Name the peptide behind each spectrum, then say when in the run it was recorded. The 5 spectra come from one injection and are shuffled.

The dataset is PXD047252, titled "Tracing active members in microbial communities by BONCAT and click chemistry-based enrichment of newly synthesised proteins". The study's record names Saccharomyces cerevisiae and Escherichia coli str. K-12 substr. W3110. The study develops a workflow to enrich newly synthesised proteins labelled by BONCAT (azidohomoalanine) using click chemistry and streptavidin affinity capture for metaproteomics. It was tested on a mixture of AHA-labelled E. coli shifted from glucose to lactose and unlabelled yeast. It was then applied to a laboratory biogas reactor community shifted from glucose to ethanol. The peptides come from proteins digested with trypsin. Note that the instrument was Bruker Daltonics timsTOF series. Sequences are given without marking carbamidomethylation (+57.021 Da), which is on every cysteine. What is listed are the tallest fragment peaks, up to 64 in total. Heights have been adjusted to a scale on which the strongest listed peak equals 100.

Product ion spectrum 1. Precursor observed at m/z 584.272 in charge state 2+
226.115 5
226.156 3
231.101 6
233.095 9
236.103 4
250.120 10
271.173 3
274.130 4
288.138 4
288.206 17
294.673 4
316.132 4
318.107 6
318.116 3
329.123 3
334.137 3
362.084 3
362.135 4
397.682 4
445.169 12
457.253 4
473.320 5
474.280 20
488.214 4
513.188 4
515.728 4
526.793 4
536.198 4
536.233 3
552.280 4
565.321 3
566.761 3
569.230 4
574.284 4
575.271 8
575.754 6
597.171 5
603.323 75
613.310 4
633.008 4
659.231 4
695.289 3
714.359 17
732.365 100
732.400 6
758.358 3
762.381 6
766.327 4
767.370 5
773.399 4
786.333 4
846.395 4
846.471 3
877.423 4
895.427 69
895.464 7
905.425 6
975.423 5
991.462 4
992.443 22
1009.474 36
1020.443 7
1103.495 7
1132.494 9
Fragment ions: y2 at 288.206, y3 at 474.280, y4 at 603.323, y5 at 732.365, y6 at 895.427, y7 at 1009.474, y2-NH3 at 271.173, y3-NH3 at 457.253, y5-H2O at 714.359, y6-H2O at 877.423, y7-H2O at 991.462, y7-NH3 at 992.443, b8-H2O at 975.423, precursor-H2O++ at 575.271, precursor-NH3++ at 575.754, int EEW at 445.169, int NYEE at 536.198
Leading candidate: GTNYEEWLR (0.99)
Recorded at 29.7 min

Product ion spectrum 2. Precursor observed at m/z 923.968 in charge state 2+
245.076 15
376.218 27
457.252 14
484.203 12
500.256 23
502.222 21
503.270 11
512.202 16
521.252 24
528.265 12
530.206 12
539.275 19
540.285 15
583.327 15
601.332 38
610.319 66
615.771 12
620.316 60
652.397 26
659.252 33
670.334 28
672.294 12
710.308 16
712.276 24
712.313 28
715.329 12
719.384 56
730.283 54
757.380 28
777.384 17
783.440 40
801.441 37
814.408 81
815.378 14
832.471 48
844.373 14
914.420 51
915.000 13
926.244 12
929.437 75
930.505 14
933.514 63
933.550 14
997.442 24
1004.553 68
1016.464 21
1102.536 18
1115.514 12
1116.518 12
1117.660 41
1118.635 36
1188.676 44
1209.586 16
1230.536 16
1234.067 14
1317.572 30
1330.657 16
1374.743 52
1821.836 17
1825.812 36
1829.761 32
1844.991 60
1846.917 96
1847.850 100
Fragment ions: y4 at 521.252, y5 at 620.316, y6 at 719.384, y7 at 832.471, y8 at 933.514, y9 at 1004.553, y10 at 1117.660, y11 at 1188.676, y13 at 1374.743, b2 at 245.076, b5 at 530.206, b6 at 659.252, b7 at 730.283, b9 at 914.420, b5-H2O at 512.202, b7-H2O at 712.276, b10-H2O at 997.442, b12-H2O at 1209.586, precursor at 1846.917
Leading candidate: EDVEGEALATLVVNTMR (0.99)
Recorded at 49.6 min

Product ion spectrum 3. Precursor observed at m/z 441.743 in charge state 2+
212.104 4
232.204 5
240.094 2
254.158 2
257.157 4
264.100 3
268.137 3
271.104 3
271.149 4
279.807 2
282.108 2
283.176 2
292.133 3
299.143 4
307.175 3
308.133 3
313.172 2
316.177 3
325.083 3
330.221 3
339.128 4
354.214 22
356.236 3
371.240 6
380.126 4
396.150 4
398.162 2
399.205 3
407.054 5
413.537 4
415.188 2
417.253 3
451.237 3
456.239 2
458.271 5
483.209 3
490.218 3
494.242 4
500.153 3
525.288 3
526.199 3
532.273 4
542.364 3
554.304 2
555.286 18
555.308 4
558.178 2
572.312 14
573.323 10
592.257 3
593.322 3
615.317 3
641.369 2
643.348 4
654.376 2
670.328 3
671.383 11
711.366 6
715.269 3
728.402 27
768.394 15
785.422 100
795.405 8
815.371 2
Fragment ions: y3 at 371.240, y4 at 458.271, y5 at 572.312, y6 at 671.383, y7 at 728.402, y8 at 785.422, b3 at 212.104, y2-NH3 at 257.157, y3-NH3 at 354.214, y5-H2O at 554.304, y5-NH3 at 555.286, y7-NH3 at 711.366, y8-NH3 at 768.394, b6-H2O at 494.242
Leading candidate: PGGVNSPVR (0.99)
Recorded at 29.6 min

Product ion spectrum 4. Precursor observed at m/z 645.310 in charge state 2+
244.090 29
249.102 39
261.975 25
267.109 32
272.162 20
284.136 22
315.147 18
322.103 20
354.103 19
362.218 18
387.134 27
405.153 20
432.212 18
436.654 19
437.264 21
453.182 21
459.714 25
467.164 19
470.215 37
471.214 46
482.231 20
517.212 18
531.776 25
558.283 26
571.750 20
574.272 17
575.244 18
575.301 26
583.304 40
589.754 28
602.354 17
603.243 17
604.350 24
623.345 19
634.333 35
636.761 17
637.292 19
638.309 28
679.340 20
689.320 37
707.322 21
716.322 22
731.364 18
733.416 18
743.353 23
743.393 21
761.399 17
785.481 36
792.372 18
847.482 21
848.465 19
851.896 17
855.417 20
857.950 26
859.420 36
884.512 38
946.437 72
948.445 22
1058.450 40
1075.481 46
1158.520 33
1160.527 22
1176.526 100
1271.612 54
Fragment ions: y2 at 284.136, y3 at 470.215, y4 at 583.304, y6 at 859.420, y7 at 946.437, y8 at 1075.481, y9 at 1176.526, b6 at 707.322, y2-NH3 at 267.109, y3-NH3 at 453.182, y8-NH3 at 1058.450, y9-H2O at 1158.520, b6-H2O at 689.320, int FLWQ at 575.301
Leading candidate: ITESEFLWQH (0.99)
Recorded at 35.0 min

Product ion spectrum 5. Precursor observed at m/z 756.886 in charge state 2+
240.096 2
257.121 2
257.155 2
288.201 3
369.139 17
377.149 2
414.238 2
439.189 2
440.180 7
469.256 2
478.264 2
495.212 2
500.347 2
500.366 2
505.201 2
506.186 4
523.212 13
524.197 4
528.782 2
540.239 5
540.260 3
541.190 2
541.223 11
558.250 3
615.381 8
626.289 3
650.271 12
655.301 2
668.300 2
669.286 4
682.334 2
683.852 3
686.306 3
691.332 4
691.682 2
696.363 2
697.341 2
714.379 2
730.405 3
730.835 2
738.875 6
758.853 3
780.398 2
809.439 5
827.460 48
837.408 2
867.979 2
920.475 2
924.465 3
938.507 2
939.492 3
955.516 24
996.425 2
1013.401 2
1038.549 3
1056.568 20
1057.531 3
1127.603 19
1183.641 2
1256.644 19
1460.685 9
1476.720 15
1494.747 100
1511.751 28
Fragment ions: y2 at 288.201, y4 at 500.347, y5 at 615.381, y6 at 730.405, y7 at 827.460, y7++ at 414.238, y8 at 955.516, y8++ at 478.264, y9 at 1056.568, y9++ at 528.782, y10 at 1127.603, y11 at 1256.644, b2 at 257.121, b5 at 558.250, b6 at 686.306, b9 at 1013.401, b12++ at 691.332, y7-H2O at 809.439, y8-NH3 at 938.507, y8-H2O++ at 469.256, y9-H2O at 1038.549, y12-H2O++ at 683.852, b2-NH3 at 240.096, b3-NH3 at 369.139, b4-H2O at 439.189, b4-NH3 at 440.180, b5-H2O at 540.239, b5-NH3 at 541.223, b6-H2O at 668.300, b6-NH3 at 669.286, b12-H2O++ at 682.334, int PDDVIR at 696.363
Leading candidate: QQEATQPDDVIRI (0.99)
Recorded at 30.6 min